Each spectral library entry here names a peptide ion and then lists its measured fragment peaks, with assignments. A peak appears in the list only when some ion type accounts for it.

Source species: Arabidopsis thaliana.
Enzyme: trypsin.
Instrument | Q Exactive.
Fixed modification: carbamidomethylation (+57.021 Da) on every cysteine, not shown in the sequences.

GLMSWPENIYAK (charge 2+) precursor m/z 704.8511
102.06 / 6 (E immonium)
104.05 / 29 (M immonium)
129.10 / 50 (y1-H2O+)
130.09 / 10 (y1-NH3+)
136.08 / 40 (Y immonium)
143.12 / 23 (a2+)
147.11 / 29 (y1+)
159.09 / 46 (W immonium)
171.11 / 20 (b2+)
201.12 / 18 (y2-NH3+)
341.15 / 9 (int(PEN))
371.17 / 11 (b4-H2O+)
381.21 / 8 (y3+)
389.18 / 7 (b4+)
454.23 / 11 (int(PENI))
462.23 / 7 (int(NIYA))
557.25 / 9 (b5-H2O+)
737.38 / 7 (y6+)
834.43 / 100 (y7+)
1020.51 / 25 (y8+)
1107.53 / 19 (y9+)
ID confidence: 0.99

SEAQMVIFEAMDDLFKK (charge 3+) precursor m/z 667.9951
147.11 / 11 (y1+)
185.16 / 15 (int(VI-CO))
189.09 / 100 (a2+)
200.10 / 48 (int(AQ))
203.12 / 16 (int(MV-CO))
213.16 / 9 (int(VI))
217.08 / 89 (b2+)
231.12 / 18 (int(MV))
233.16 / 13 (int(IF-CO))
249.12 / 9 (int(FE-CO))
260.11 / 8 (int(QM))
261.16 / 8 (int(IF))
275.21 / 13 (y2+)
276.17 / 4 (int(FK))
277.12 / 15 (int(FE))
288.12 / 15 (b3+)
331.14 / 32 (int(AQM))
344.20 / 9 (int(MVI))
359.17 / 10 (int(QMV))
416.18 / 4 (b4+)
422.28 / 11 (y3+)
430.21 / 19 (int(AQMV))
535.36 / 12 (y4+)
547.22 / 8 (b5+)
622.31 / 14 (y10++)
646.29 / 10 (b6+)
650.38 / 18 (y5+)
678.85 / 11 (y11++)
728.38 / 7 (y12++)
765.42 / 19 (y6+)
793.90 / 14 (y13++)
849.42 / 11 (y14-NH3++)
893.45 / 9 (y15++)
896.45 / 28 (y7+)
967.49 / 51 (y8+)
1078.53 / 8 (y9-H2O+)
1096.53 / 39 (y9+)
1243.60 / 86 (y10+)
1356.69 / 49 (y11+)
1455.75 / 15 (y12+)
1586.79 / 12 (y13+)
ID confidence: 0.99

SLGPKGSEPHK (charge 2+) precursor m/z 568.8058
84.08 / 15 (K-NH3 immonium)
110.07 / 51 (H immonium)
129.10 / 30 (y1-H2O+)
130.09 / 12 (y1-NH3+)
147.11 / 36 (y1+)
173.13 / 55 (a2+)
201.12 / 13 (b2+)
226.16 / 14 (int(PK))
235.12 / 28 (int(PH))
283.18 / 10 (int(GPK))
284.17 / 16 (y2+)
363.21 / 13 (y3-H2O+)
381.22 / 82 (y3+)
459.74 / 16 (y9-H2O++)
468.75 / 100 (y9++)
495.76 / 28 (b10++)
525.29 / 12 (y10++)
559.80 / 53 (precursor-H2O++)
636.31 / 9 (y6-H2O+)
654.32 / 29 (y6+)
756.39 / 95 (b8+)
853.44 / 27 (b9+)
ID confidence: 0.99

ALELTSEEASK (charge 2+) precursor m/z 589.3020
84.08 / 34 (K-NH3 immonium)
86.10 / 100 (L/I immonium)
102.06 / 20 (E immonium)
129.10 / 73 (y1-H2O+)
130.09 / 20 (y1-NH3+)
147.11 / 26 (y1+)
157.13 / 89 (a2+)
185.13 / 73 (b2+)
314.17 / 26 (b3+)
434.22 / 8 (y4+)
650.30 / 20 (y6+)
751.35 / 50 (y7+)
864.43 / 43 (y8+)
993.48 / 40 (y9+)
ID confidence: 0.99

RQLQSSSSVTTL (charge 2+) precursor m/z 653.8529
101.07 / 5 (Q immonium)
132.10 / 9 (y1+)
215.14 / 15 (y2-H2O+)
233.15 / 68 (y2+)
316.19 / 7 (y3-H2O+)
334.20 / 6 (y3+)
428.72 / 5 (b8-H2O++)
526.30 / 18 (b4+)
528.77 / 16 (b10-H2O++)
537.78 / 19 (b10++)
579.30 / 25 (b11-H2O++)
613.33 / 6 (b5+)
700.37 / 7 (b6+)
769.40 / 5 (b7-H2O+)
787.40 / 18 (b7+)
856.42 / 33 (b8-H2O+)
874.44 / 52 (b8+)
945.51 / 53 (a9+)
973.51 / 100 (b9+)
1056.54 / 28 (b10-H2O+)
1074.55 / 52 (b10+)
ID confidence: 0.99